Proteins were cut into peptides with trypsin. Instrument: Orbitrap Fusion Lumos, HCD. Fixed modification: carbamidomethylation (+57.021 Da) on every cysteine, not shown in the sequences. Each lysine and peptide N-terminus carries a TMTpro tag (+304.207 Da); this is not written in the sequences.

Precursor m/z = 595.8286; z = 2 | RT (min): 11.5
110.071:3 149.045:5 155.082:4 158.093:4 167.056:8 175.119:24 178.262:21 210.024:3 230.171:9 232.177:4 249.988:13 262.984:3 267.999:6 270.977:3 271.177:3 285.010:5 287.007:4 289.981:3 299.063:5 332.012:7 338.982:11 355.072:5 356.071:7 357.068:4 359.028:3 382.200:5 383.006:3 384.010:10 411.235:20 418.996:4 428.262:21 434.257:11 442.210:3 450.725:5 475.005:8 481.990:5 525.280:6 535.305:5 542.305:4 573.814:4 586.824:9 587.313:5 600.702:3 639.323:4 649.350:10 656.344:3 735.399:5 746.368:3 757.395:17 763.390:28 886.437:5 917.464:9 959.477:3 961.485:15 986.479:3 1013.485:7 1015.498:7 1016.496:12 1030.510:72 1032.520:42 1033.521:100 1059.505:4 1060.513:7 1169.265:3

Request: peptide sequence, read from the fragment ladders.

The precursor ion (m/z 595.8286, charge 2+) has a neutral mass of 1189.643 Da.

Take water plus a proton (19.018) as the start and read the y series from the C-terminus:
y1 175.119: +156.101 = R
y? 428.262: +253.143 = a gap that fits P + R (order open)
y? 542.305: +114.043 = N
y? 656.344: +114.039 = N
y? 757.395: +101.051 = T
How far from the last y ion to MH+? 433.25 = E with the terminal +304.21

b ions in order from the N-terminus, measured from a proton (1.007):
b1 434.257: +433.250 = E with the terminal +304.21
b2 535.305: +101.048 = T
b3 649.350: +114.045 = N
b4 763.390: +114.040 = N
b6 917.464: +154.074 = a gap that fits G + P (order open)
Mass difference, last b ion to MH+ minus H2O: 255.18 = a gap that fits R + V (order open)

From b 917.464, y 175.119 and the neutral mass: 99.07 = V

These steps get as far as ETNN[154.074]VR, leaving the gaps open.

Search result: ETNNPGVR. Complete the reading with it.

154.074 Da is PG, whose residues add up to 154.074.
Its calculated mass is 1189.638 Da, and the precursor gives 1189.643.

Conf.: 99%
What each peak is: y1-NH3 (158.093), y1 (175.119), y4-NH3 (411.235), y4 (428.262), b1 (434.257), y5-NH3 (525.280), b2 (535.305), y5 (542.305), precursor-H2O 2+ (586.824), precursor-NH3 2+ (587.313), y6-NH3 (639.323), b3 (649.350), y6 (656.344), a4 (735.399), b4-NH3 (746.368), y7 (757.395), b4 (763.390), b6 (917.464)